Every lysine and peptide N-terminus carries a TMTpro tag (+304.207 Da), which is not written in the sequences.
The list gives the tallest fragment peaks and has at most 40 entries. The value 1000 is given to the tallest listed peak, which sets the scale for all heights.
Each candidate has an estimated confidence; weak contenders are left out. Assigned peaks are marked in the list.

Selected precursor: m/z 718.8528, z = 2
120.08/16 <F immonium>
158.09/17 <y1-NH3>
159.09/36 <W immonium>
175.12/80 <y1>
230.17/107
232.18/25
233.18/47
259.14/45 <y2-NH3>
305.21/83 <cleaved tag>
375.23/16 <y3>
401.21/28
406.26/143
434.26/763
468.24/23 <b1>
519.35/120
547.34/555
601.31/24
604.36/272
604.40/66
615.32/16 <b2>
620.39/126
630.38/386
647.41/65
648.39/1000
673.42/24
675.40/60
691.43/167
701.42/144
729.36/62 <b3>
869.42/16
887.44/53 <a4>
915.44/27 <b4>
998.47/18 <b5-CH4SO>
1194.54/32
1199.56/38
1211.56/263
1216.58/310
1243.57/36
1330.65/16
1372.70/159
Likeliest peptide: M(diox)FNWM(ox)VTR [40%]
Neutral mass: 1435.691 Da

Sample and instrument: The sample material stems from Homo sapiens. The proteins had been digested by trypsin. What were the spectra measured on? Q Exactive HF-X. Note that fragments of known charge are reported as if singly charged.